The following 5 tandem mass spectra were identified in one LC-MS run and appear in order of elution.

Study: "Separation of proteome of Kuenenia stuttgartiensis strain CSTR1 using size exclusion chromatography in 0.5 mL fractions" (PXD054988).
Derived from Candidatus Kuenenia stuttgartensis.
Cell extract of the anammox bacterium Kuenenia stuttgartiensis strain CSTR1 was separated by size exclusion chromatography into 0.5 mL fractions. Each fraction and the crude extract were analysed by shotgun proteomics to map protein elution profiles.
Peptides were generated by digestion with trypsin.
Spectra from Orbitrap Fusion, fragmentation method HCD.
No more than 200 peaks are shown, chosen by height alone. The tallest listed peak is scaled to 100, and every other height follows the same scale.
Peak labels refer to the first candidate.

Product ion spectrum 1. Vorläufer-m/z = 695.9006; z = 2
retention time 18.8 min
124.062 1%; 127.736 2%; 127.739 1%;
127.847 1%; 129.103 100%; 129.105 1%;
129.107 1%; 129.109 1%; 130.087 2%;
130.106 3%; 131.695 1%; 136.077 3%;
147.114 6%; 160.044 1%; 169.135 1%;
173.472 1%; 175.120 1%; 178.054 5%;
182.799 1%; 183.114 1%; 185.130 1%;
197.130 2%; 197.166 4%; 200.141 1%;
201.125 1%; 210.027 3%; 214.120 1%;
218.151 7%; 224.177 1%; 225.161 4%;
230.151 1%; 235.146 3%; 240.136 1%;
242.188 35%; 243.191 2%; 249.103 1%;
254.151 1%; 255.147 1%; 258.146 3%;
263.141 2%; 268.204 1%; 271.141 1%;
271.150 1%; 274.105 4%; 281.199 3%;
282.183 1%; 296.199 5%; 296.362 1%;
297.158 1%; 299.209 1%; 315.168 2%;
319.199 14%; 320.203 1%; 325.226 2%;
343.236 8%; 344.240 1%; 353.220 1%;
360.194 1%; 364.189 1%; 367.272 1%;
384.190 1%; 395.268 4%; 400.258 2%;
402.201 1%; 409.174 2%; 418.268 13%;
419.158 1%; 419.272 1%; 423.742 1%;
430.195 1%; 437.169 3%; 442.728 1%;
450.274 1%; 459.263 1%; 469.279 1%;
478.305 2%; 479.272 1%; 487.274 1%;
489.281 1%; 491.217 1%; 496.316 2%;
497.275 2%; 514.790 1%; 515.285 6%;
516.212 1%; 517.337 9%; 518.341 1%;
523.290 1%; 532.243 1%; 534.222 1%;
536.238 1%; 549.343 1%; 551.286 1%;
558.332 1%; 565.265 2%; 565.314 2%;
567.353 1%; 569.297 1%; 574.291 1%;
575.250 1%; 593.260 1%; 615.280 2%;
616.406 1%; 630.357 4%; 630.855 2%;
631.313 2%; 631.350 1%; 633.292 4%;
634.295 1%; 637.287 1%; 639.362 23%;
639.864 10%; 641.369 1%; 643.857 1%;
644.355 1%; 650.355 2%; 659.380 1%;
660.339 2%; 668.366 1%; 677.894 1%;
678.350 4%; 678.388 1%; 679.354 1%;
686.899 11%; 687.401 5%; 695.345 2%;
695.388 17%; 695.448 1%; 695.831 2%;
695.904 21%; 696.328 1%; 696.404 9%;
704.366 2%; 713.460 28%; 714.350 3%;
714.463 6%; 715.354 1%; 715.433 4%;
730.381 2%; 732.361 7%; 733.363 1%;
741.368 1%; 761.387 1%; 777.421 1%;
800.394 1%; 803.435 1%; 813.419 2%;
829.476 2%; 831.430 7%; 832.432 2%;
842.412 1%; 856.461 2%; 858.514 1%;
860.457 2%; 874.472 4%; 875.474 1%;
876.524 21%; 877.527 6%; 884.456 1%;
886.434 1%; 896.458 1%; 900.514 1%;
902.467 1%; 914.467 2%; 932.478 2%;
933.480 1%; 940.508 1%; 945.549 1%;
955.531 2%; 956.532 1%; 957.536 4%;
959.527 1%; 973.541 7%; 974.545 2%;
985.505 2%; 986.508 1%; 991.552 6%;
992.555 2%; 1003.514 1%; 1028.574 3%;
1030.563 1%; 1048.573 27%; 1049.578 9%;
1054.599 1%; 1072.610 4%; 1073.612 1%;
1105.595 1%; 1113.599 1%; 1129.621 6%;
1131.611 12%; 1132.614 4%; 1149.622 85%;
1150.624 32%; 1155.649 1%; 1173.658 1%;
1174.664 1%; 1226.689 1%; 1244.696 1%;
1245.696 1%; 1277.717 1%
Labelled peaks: 147.114 [y1 +K] | 218.151 [y2 +A] | 319.199 [y3 +T] | 418.268 [y4 +V] | 517.337 [y5 +V] | 616.406 [y6 +V] | 713.460 [y7 +P] | 876.524 [y8 +Y] | 991.552 [y9 +D] | 1048.573 [y10 +G] | 1149.622 [y11 +T] | 1277.717 [y12 +K] | 639.362 [y12++] | 242.188 [b2 +LK] | 343.236 [b3 +T] | 400.258 [b4 +G] | 515.285 [b5 +D] | 678.350 [b6 +Y] | 874.472 [b8 +PV] | 973.541 [b9 +V] | 487.274 [b9++] | 1072.610 [b10 +V] | 1173.658 [b11 +T] | 1244.696 [b12 +A] | 129.103 [y1-H2O] | 130.087 [y1-NH3] | 200.141 [y2-H2O] | 201.125 [y2-NH3] | 858.514 [y8-H2O] | 1030.563 [y10-H2O] | 1131.611 [y11-H2O] | 630.357 [y12-H2O++] | 224.177 [b2-H2O] | 225.161 [b2-NH3] | 325.226 [b3-H2O] | 497.275 [b5-H2O] | 660.339 [b6-H2O] | 856.461 [b8-H2O] | 955.531 [b9-H2O] | 1054.599 [b10-H2O] | 1155.649 [b11-H2O] | 1226.689 [b12-H2O] | 650.355 [a6] | 945.549 [a9] | 686.899 [precursor-H2O++] | 695.904 [precursor++] | 169.135 [int(PV-CO)] | 197.130 [int(PV)] | 230.151 [int(KT)] | 274.105 [int(TGD)] | 296.199 [int(PVV)] | 360.194 [int(YPV)] | 395.268 [int(PVVV)] | 402.201 [int(KTGD)] | 437.169 [int(TGDY)] | 459.263 [int(YPVV)] | 496.316 [int(PVVVT)] | 567.353 [int(PVVVTA)] | 136.077 [Imm-Y] | 243.191 [b2 13C] | 320.203 [y3 13C] | 344.240 [b3 13C] | 419.272 [y4 13C] | 518.341 [y5 13C] | 630.855 [y12-H2O++ 13C] | 639.864 [y12++ 13C] | 679.354 [b6 13C] | 687.401 [precursor-H2O++ 13C] | 696.404 [precursor++ 13C] | 714.463 [y7 13C] | 875.474 [b8 13C] | 877.527 [y8 13C] | 956.532 [b9-H2O 13C] | 974.545 [b9 13C] | 992.555 [y9 13C] | 1049.578 [y10 13C] | 1073.612 [b10 13C] | 1132.614 [y11-H2O 13C] | 1150.624 [y11 13C] | 1174.664 [b11 13C] | 1245.696 [b12 13C]
Candidate peptides: {"LKTGDYPVVVTAK": "99%"}
Modifications: none
Intensity explained: 76%
Residues whose order the peaks leave open: none

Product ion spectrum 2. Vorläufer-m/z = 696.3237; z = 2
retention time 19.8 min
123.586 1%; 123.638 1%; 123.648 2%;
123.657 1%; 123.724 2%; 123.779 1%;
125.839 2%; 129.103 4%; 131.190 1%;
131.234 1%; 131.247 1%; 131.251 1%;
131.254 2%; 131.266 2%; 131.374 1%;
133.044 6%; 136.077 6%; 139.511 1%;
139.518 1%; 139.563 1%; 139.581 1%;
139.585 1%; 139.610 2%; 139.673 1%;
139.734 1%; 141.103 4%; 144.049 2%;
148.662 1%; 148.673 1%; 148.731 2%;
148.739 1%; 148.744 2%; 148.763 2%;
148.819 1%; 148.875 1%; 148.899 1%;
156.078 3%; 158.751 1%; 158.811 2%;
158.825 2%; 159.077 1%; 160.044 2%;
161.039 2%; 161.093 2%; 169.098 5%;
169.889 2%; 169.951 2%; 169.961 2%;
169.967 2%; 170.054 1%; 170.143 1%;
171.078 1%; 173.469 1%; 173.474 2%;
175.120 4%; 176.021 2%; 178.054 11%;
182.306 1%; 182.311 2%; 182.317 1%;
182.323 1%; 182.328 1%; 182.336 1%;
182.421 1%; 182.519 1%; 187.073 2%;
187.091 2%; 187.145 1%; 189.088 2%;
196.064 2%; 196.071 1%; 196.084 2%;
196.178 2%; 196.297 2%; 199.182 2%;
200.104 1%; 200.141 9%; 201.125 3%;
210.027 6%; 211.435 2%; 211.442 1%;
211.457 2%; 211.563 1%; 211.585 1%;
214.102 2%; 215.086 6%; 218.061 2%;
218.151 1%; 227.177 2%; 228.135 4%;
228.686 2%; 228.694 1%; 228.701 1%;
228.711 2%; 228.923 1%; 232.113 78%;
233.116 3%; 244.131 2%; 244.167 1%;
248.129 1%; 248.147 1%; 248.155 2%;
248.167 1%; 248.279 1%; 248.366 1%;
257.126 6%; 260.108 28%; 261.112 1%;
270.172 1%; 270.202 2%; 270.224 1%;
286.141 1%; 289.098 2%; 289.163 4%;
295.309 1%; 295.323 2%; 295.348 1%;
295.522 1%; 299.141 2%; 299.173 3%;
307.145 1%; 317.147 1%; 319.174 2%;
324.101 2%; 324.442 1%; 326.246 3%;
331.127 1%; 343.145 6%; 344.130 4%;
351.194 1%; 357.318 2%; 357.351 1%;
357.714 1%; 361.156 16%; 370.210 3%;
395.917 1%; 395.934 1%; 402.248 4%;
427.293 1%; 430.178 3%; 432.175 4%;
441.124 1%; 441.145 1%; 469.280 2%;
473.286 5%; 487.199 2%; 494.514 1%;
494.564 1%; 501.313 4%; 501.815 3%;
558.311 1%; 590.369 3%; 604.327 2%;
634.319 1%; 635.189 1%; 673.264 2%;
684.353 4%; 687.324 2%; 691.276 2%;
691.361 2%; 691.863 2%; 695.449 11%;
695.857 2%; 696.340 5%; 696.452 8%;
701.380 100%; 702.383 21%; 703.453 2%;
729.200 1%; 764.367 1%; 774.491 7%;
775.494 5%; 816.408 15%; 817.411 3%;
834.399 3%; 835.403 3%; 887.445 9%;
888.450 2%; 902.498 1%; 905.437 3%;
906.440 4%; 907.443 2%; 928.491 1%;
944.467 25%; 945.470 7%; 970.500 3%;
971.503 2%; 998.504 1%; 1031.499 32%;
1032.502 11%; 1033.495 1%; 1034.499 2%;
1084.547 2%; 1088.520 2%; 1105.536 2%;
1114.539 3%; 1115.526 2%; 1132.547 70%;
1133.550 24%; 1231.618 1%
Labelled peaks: 175.120 [y1 +R] | 289.163 [y2 +N] | 402.248 [y3 +L] | 473.286 [y4 +A] | 604.327 [y5 +M] | 701.380 [y6 +P] | 351.194 [y6++] | 816.408 [y7 +D] | 887.445 [y8 +A] | 944.467 [y9 +G] | 1031.499 [y10 +S] | 1132.547 [y11 +T] | 1231.618 [y12 +V] | 260.108 [b2 +C(cam)V] | 361.156 [b3 +T] | 691.276 [b7] | 684.353 [y6-NH3] | 1114.539 [y11-H2O] | 1115.526 [y11-NH3] | 343.145 [b3-H2O] | 430.178 [b4-H2O] | 487.199 [b5-H2O] | 673.264 [b7-H2O] | 133.044 [a1] | 232.113 [a2] | 687.324 [precursor-H2O++] | 159.077 [int(AD-CO)] | 161.093 [int(TS-CO)] | 171.078 [int(TS-H2O)] | 187.073 [int(AD)] | 189.088 [int(TS)] | 200.141 [int(LN-CO)] | 201.125 [int(VT)] | 228.135 [int(LN)] | 299.173 [int(ALN)] | 317.147 [int(TSGA)] | 331.127 [int(SGAD)] | 344.130 [int(DPM)] | 233.116 [a2 13C] | 261.112 [b2 13C] | 702.383 [y6 13C] | 817.411 [y7 13C] | 888.450 [y8 13C] | 945.470 [y9 13C] | 1032.502 [y10 13C] | 1133.550 [y11 13C]
Candidate peptides: {"C(cam)VTSGADPMALNR": "99%"}
Modifications: carbamidomethylation on C1
Intensity explained: 62%
Residues whose order the peaks leave open: none

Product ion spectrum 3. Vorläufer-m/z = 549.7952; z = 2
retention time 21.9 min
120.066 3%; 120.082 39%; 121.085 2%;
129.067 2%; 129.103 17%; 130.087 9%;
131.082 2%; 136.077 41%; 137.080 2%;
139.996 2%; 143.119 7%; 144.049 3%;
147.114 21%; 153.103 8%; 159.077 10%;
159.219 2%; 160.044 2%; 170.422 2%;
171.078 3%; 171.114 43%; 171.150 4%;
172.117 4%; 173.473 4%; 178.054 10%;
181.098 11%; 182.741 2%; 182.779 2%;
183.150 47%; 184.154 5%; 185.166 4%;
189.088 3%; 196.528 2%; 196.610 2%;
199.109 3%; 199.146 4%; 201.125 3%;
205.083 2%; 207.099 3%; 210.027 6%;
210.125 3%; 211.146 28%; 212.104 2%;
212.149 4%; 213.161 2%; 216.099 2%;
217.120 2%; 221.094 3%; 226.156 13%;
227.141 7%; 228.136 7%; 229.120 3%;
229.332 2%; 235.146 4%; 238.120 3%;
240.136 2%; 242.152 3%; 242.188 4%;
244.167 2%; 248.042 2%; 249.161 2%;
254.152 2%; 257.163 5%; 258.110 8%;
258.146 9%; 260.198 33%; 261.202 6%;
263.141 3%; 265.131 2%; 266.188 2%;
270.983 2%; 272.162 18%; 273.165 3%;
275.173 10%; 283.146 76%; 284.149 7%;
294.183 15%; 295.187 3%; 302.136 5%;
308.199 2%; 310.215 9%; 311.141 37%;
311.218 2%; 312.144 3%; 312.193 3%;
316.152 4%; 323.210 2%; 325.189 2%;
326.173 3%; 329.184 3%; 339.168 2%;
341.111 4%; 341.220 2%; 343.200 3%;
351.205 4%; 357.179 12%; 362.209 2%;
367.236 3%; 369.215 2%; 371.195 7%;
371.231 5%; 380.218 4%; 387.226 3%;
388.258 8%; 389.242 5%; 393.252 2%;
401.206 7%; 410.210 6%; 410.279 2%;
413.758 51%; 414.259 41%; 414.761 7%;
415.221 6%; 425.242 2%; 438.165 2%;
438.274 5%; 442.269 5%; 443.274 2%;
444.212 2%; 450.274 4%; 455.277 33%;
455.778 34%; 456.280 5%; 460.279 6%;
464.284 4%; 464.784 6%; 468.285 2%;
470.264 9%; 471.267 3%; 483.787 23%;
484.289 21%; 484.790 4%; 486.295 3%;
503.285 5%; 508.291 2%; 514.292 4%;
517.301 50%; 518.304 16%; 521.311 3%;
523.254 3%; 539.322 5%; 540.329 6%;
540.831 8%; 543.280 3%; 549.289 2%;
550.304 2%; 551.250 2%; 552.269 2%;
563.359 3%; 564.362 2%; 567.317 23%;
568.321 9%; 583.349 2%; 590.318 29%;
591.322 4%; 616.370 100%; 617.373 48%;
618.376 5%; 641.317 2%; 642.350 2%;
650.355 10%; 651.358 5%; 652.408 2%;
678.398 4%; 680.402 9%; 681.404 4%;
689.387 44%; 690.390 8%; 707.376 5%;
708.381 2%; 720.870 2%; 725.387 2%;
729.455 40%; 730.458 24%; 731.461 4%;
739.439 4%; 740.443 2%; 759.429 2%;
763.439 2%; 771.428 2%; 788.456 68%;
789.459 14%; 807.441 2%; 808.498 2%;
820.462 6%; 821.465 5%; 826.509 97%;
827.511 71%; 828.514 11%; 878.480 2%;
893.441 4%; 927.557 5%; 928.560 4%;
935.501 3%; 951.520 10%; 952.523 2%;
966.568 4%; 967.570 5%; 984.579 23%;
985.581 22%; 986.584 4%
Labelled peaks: 147.114 [y1 +K] | 275.173 [y2 +Q] | 388.258 [y3 +I] | 503.285 [y4 +D] | 590.318 [y5 +S] | 689.387 [y6 +V] | 788.456 [y7 +V] | 951.520 [y8 +Y] | 311.141 [b2 +FY] | 410.210 [b3 +V] | 129.103 [y1-H2O] | 130.087 [y1-NH3] | 257.163 [y2-H2O] | 258.146 [y2-NH3] | 371.231 [y3-NH3] | 771.428 [y7-NH3] | 283.146 [a2] | 302.136 [int(VSD)] | 316.152 [int(SDI)] | 357.179 [int(DIQ)] | 362.209 [int(YVV)] | 401.206 [int(VVSD)] | 415.221 [int(VSDI)] | 444.212 [int(SDIQ)] | 120.082 [Imm-F] | 136.077 [Imm-Y] | 121.085 [Imm-F 13C] | 137.080 [Imm-Y 13C] | 284.149 [a2 13C] | 312.144 [b2 13C] | 591.322 [y5 13C] | 690.390 [y6 13C] | 789.459 [y7 13C] | 952.523 [y8 13C]
Candidate peptides: {"FYVVSDIQK": "99%"}
Modifications: none
Intensity explained: 27%
Residues whose order the peaks leave open: none

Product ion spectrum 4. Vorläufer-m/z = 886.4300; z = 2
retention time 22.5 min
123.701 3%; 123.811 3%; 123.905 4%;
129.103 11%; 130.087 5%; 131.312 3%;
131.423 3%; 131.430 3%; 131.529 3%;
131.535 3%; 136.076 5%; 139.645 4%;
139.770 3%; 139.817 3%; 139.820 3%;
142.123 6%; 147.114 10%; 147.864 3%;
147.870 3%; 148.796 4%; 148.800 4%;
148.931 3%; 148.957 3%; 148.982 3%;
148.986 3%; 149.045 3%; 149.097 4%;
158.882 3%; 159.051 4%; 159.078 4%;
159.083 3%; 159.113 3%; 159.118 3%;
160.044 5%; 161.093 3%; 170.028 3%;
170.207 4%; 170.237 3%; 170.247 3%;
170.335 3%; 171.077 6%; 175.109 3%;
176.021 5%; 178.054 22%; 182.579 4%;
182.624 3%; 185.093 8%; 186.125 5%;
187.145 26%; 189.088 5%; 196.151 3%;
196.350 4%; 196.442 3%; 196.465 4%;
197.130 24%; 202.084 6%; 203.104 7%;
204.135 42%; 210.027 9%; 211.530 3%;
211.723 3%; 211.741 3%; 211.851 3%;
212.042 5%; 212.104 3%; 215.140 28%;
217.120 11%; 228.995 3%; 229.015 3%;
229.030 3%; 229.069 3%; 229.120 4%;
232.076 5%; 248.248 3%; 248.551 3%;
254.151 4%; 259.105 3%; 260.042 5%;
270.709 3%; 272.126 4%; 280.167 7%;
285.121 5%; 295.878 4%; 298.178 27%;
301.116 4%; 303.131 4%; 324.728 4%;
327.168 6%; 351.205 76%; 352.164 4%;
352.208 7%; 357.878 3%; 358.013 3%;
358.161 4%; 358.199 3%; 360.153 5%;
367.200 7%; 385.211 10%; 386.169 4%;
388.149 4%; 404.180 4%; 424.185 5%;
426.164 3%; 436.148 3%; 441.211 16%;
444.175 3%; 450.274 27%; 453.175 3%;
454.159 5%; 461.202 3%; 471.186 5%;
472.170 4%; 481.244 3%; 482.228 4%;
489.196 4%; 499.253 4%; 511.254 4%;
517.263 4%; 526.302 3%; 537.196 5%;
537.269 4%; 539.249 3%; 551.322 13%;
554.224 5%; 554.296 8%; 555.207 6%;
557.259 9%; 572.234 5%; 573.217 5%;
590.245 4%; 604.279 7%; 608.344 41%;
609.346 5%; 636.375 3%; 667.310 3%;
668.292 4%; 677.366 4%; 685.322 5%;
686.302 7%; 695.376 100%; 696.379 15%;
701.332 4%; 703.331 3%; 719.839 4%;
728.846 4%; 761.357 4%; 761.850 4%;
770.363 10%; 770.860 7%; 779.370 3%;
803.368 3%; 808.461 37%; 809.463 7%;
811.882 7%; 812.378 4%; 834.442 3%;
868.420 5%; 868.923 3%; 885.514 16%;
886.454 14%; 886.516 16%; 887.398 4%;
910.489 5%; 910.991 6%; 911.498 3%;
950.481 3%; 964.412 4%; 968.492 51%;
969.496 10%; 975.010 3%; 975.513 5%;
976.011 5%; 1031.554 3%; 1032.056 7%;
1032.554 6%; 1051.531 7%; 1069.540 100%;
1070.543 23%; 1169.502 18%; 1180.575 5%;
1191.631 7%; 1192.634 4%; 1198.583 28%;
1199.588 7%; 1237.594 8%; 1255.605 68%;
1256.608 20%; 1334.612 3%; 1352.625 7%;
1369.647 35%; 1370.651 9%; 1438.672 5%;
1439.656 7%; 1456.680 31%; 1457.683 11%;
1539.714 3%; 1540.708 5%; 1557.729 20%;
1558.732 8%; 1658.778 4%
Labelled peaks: 147.114 [y1 +K] | 204.135 [y2 +G] | 351.205 [y3 +F] | 450.274 [y4 +V] | 551.322 [y5 +T] | 608.344 [y6 +G] | 695.376 [y7 +S] | 808.461 [y8 +I] | 968.492 [y9 +C(cam)] | 1069.540 [y10 +T] | 1198.583 [y11 +E] | 1255.605 [y12 +G] | 1369.647 [y13 +N] | 685.322 [y13++] | 1456.680 [y14 +S] | 728.846 [y14++] | 1557.729 [y15 +T] | 779.370 [y15++] | 1658.778 [y16 +T] | 215.140 [b2 +IT] | 517.263 [b5 +TSN] | 703.331 [b7 +GE] | 964.412 [b9 +TC(cam)] | 129.103 [y1-H2O] | 130.087 [y1-NH3] | 186.125 [y2-H2O] | 677.366 [y7-H2O] | 950.481 [y9-H2O] | 1051.531 [y10-H2O] | 1180.575 [y11-H2O] | 1237.594 [y12-H2O] | 1352.625 [y13-NH3] | 1438.672 [y14-H2O] | 1439.656 [y14-NH3] | 719.839 [y14-H2O++] | 1539.714 [y15-H2O] | 1540.708 [y15-NH3] | 770.363 [y15-H2O++] | 197.130 [b2-H2O] | 298.178 [b3-H2O] | 385.211 [b4-H2O] | 499.253 [b5-H2O] | 557.259 [b6-NH3] | 686.302 [b7-NH3] | 187.145 [a2] | 159.078 [int(GT)] | 161.093 [int(TS-CO)] | 171.077 [int(TS-H2O)] | 175.109 [int(TT-CO)] | 185.093 [int(TT-H2O)] | 189.088 [int(TS)] | 202.084 [int(SN)] | 203.104 [int(TT)] | 259.105 [int(SNG)] | 285.121 [int(TSN-H2O)] | 301.116 [int(NGE)] | 303.131 [int(TSN)] | 360.153 [int(TSNG)] | 388.149 [int(SNGE)] | 404.180 [int(TTSN)] | 352.208 [y3 13C] | 609.346 [y6 13C] | 696.379 [y7 13C] | 770.860 [y15-H2O++ 13C] | 809.463 [y8 13C] | 969.496 [y9 13C] | 1070.543 [y10 13C] | 1199.588 [y11 13C] | 1256.608 [y12 13C] | 1370.651 [y13 13C] | 1457.683 [y14 13C] | 1558.732 [y15 13C]
Candidate peptides: {"ITTSNGETC(cam)ISGTVFGK": "99%"}
Modifications: carbamidomethylation on C9
Intensity explained: 65%
Residues whose order the peaks leave open: none

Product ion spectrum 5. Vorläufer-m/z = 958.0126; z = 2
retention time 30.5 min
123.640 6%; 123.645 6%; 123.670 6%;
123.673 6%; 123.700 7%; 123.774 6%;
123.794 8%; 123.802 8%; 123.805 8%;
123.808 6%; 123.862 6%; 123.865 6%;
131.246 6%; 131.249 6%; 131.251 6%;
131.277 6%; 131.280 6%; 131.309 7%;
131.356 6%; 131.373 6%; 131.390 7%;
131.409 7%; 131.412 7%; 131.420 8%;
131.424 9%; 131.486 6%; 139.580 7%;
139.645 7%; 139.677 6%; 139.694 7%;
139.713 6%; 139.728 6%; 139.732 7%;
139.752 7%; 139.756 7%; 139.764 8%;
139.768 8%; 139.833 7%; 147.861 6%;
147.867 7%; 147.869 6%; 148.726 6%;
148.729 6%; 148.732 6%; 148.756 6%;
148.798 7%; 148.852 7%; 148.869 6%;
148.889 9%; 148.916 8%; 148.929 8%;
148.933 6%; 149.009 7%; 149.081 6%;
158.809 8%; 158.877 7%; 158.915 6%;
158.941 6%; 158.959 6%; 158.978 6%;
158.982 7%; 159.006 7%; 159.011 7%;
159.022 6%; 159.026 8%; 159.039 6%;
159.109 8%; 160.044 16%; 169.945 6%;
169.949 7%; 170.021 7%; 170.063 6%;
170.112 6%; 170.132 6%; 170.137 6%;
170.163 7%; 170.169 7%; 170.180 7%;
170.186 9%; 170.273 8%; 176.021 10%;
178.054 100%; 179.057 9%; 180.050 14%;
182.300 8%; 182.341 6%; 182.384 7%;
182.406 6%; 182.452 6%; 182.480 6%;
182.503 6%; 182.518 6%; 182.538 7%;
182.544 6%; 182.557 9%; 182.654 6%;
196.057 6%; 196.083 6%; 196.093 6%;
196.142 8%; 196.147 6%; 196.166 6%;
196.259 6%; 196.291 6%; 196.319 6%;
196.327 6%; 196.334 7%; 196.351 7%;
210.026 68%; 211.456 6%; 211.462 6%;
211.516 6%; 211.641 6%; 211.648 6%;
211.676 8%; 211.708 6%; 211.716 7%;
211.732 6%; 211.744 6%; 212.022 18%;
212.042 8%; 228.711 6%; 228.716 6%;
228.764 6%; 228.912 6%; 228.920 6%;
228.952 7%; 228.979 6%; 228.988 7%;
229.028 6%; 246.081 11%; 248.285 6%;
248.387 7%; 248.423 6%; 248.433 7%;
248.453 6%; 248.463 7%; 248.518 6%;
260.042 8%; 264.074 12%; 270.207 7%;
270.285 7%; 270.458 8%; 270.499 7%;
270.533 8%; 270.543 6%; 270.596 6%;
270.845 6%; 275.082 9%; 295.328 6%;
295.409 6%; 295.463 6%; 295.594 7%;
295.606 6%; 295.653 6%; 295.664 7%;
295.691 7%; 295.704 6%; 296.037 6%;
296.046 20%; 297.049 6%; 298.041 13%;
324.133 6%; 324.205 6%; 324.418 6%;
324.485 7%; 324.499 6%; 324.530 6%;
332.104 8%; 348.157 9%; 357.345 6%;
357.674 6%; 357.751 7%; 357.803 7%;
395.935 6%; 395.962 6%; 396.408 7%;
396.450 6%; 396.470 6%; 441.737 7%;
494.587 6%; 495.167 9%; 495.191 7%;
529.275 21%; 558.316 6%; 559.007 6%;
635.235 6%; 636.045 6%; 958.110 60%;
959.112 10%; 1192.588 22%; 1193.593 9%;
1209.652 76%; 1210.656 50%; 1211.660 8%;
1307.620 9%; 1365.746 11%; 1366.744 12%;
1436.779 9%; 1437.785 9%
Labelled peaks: 529.275 [y4] | 1209.652 [y10] | 1365.746 [y12 +GV] | 1436.779 [y13 +A] | 348.157 [b3-H2O] | 1210.656 [y10 13C] | 1211.660 [y10 13C2] | 1366.744 [y12 13C] | 1437.785 [y13 13C]
Candidate peptides: {"YTTIAGVPVEELIPQER": "90%"}
Modifications: none
Intensity explained: 12%
Residues whose order the peaks leave open: Y1-I4, G6-V7, P8-I13, P14-R17